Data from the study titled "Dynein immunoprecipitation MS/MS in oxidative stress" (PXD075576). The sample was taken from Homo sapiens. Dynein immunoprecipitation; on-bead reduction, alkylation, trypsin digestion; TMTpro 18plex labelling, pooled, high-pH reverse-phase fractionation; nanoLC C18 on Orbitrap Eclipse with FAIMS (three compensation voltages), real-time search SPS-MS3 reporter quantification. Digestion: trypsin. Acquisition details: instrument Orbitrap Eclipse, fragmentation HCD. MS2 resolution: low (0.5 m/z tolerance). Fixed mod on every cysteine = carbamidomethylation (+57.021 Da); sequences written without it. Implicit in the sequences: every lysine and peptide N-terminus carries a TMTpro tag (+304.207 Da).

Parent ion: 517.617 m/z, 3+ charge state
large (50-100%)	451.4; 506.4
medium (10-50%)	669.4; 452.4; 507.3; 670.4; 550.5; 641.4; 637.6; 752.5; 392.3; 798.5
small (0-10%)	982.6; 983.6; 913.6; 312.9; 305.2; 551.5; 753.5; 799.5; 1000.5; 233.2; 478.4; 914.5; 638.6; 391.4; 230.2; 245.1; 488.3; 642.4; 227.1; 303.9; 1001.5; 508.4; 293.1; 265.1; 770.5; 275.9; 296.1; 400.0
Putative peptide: FSMEDVSK
Confidence: 98%
Next best: none in contention
Modified residues: only the fixed ones
Calculated monoisotopic mass: 1549.8307 Da
Explained intensity: 47%
Taxon: Homo sapiens
Observed mass: 1549.829 Da
Stretches of unproven order: M3-E4, V6-S7
Peak identities:
391.4 b4-H2O^2
451.4 y1
506.4 y6^2
550.5 y7^2
637.6 y3
638.6 y3 13C
752.5 y4
753.5 y4 13C
799.5 b4
914.5 b5